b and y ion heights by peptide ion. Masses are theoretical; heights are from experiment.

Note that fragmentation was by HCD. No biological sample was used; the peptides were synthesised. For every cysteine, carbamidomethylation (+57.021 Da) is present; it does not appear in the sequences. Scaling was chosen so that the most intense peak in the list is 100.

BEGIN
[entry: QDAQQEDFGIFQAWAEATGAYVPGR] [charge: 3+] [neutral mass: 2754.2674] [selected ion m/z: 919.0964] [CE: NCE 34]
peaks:
165.100   15 y3^2;
175.119   44 y1;
244.093   8 b2;
315.130   14 b3;
329.193   100 y3;
428.262   31 y4;
443.188   13 b4;
591.325   25 y5;
662.362   24 y6;
700.290   9 b6;
719.383   58 y7;
815.317   10 b7;
820.431   38 y8;
891.468   38 y9;
962.385   8 b8;
1019.406   21 b9;
1020.511   57 y10;
1091.548   54 y11;
1132.491   27 b10;
1277.627   23 y12;
1348.664   15 y13;
1478.655   9 b13
END

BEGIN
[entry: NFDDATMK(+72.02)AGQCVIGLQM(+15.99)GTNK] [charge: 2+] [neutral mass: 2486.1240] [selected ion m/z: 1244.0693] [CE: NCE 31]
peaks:
147.113   15 y1;
261.156   5 y2;
262.119   13 b2;
377.146   14 b3;
419.225   10 y4;
492.173   11 b4;
563.210   9 b5;
566.260   3 y5;
664.257   35 b6;
682.837   7 y12^2;
694.319   22 y6;
795.298   6 b7;
807.403   11 y7;
864.424   100 y8;
962.968   14 y17^2;
977.508   50 y9;
995.414   16 b8;
1056.000   2 y19^2;
1066.451   7 b9;
1076.577   4 y10
END

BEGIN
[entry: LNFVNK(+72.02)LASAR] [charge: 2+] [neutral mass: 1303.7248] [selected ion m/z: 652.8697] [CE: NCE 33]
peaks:
175.119   11 y1;
228.134   66 b2;
246.156   4 y2;
333.188   18 y3;
375.203   28 b3;
404.225   30 y4;
416.238   2 y7^2;
465.772   1 y8^2;
474.271   1 b4;
517.309   33 y5;
588.314   2 b5;
717.425   20 y6;
788.430   2 b6;
831.468   100 y7;
930.537   59 y8;
1059.583   1 b9;
1077.605   51 y9;
1191.648   9 y10
END

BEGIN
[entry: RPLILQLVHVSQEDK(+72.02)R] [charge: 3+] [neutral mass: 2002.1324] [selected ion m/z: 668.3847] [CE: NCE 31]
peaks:
175.119   26 y1;
254.161   3 b2;
297.210   1 b5^2;
361.240   24 b6^2;
367.245   1 b3;
374.185   4 y5^2;
375.235   100 y2;
417.782   9 b7^2;
467.316   9 b8^2;
480.329   14 b4;
490.262   7 y3;
535.765   43 y8^2;
535.845   81 b9^2;
585.380   17 b10^2;
593.413   4 b5;
619.305   8 y4;
628.896   4 b11^2;
641.841   6 y10^2;
692.925   1 b12^2;
721.472   34 b6;
747.363   13 y5;
757.446   3 b13^2;
814.960   37 b14^2;
834.395   77 y6;
834.556   31 b7;
915.018   4 b15^2;
924.023   10 y15^2;
933.464   68 y7;
933.624   63 b8;
1070.522   38 y8;
1070.683   4 b9;
1169.591   4 y9;
1169.752   1 b10;
1256.784   1 b11;
1282.675   2 y10;
1523.818   1 y12
END

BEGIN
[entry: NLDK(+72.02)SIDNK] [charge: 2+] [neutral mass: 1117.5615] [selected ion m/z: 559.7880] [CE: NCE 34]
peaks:
147.113   25 y1;
228.134   40 b2;
261.156   58 y2;
343.161   10 b3;
376.183   39 y3;
489.267   18 y4;
502.767   4 y8^2;
576.299   51 y5;
630.309   2 b5;
776.415   36 y6;
891.442   100 y7;
1004.526   4 y8
END

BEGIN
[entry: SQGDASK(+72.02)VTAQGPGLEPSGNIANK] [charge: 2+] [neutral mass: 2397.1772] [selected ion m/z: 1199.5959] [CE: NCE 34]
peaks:
147.113   4 y1;
216.098   15 b2;
261.156   23 y2;
332.193   35 y3;
388.146   9 b4;
445.277   11 y4;
459.183   17 b5;
559.320   8 y5;
616.341   12 y6;
703.373   7 y7;
746.332   12 b7;
800.426   100 y8;
845.400   7 b8;
929.469   13 y9;
1196.627   25 y12;
1253.648   36 y13;
1452.744   8 y15;
1553.792   9 y16
END

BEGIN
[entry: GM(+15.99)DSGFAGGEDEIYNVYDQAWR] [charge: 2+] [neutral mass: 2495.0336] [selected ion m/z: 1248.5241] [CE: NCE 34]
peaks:
175.119   48 y1;
320.091   12 b3;
361.198   33 y2;
432.235   18 y3;
560.294   93 y4;
611.213   15 b6;
675.321   35 y5;
838.384   100 y6;
937.453   41 y7;
1051.496   60 y8;
1214.559   98 y9;
1327.643   34 y10;
1456.686   40 y11;
1571.713   22 y12;
1757.777   15 y14;
1814.798   46 y15;
1885.835   32 y16
END

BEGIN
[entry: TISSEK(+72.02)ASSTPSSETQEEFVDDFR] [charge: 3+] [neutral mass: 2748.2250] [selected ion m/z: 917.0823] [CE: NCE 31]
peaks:
175.119   62 y1;
215.139   34 b2;
302.171   6 b3;
322.187   100 y2;
326.158   4 y5^2;
437.214   27 y3;
464.214   4 y7^2;
482.235   7 b9^2;
518.246   12 b5;
552.241   50 y4;
651.310   28 y5;
718.362   15 b6;
732.839   5 b14^2;
751.326   11 y12^2;
789.399   11 b7;
798.378   60 y6;
843.368   27 y14^2;
893.892   7 y15^2;
927.421   49 y7;
980.924   8 y17^2;
1016.443   1 y18^2;
1056.463   41 y8;
1161.563   6 b11;
1184.522   18 y9;
1214.530   1 b22^2;
1224.538   5 y21^2;
1285.570   20 y10;
1335.627   11 b13;
1464.670   21 b14;
1501.644   5 y12;
1565.718   1 b15;
1588.676   1 y13;
1685.729   3 y14
END

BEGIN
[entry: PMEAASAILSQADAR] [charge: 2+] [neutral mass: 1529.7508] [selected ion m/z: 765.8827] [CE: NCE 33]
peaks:
175.119   30 y1;
229.101   46 b2;
246.156   69 y2;
358.143   66 b3;
429.180   41 b4;
500.217   13 b5;
560.279   12 y5;
647.311   29 y6;
760.395   65 y7;
771.371   8 b8;
873.479   54 y8;
944.516   77 y9;
1031.548   100 y10;
1102.585   69 y11;
1173.622   58 y12;
1302.665   68 y13;
1433.705   25 y14
END

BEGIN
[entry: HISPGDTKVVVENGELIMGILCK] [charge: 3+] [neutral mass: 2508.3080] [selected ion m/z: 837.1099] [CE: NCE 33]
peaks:
147.113   57 y1;
307.143   58 y2;
338.182   14 b3;
420.228   75 y3;
533.312   12 y4;
590.333   67 y5;
607.283   11 b6;
721.374   100 y6;
834.458   43 y7;
947.542   47 y8;
1009.537   13 y18^2;
1133.606   43 y10;
1247.649   65 y11;
1376.691   55 y12;
1376.717   55 b13;
1475.760   41 y13
END

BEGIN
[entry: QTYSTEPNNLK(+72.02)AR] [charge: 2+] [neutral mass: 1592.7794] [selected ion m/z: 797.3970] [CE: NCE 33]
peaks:
175.119   6 y1;
230.114   10 b2;
246.156   5 y2;
393.177   3 b3;
442.751   7 y7^2;
446.272   8 y3;
480.209   1 b4;
559.356   4 y4;
673.399   4 y5;
733.368   1 y12^2;
787.442   5 y6;
884.495   100 y7;
1013.537   20 y8;
1114.585   19 y9;
1201.617   28 y10;
1348.638   1 b11;
1364.680   25 y11;
1465.728   3 y12
END

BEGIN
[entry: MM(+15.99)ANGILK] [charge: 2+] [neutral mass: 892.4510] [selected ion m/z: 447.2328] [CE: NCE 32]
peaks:
147.113   87 y1;
260.197   37 y2;
279.083   33 b2;
350.120   6 b3;
373.281   1 y3;
381.713   14 y7^2;
430.302   11 y4;
464.163   1 b4;
521.185   8 b5;
544.345   21 y5;
615.382   100 y6;
634.269   6 b6;
747.353   1 b7;
762.418   56 y7
END

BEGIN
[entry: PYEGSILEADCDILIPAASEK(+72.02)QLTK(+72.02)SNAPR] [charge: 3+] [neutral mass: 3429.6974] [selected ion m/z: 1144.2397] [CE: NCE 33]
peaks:
175.119   20 y1;
261.123   7 b2;
272.172   65 y2;
343.209   16 y3;
390.166   15 b3;
447.187   12 b4;
457.252   17 y4;
534.219   10 b5;
544.284   60 y5;
647.304   21 b6;
744.400   32 y6;
760.388   24 b7;
845.448   64 y7;
871.458   36 y15^2;
889.430   32 b8;
958.532   36 y8;
960.467   12 b9;
1075.494   22 b10;
1086.590   39 y9;
1173.064   8 b21^2;
1286.706   37 y10;
1415.749   13 y11;
1502.781   29 y12;
1573.818   13 y13;
1644.855   9 y14;
1741.908   100 y15;
1854.992   5 y16
END

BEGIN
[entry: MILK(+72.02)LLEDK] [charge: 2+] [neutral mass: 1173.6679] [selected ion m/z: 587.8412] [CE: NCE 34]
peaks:
147.113   70 y1;
245.132   52 b2;
262.140   47 y2;
391.182   18 y3;
504.266   47 y4;
558.332   13 b4;
617.350   64 y5;
817.467   75 y6;
930.551   100 y7;
1043.635   16 y8
END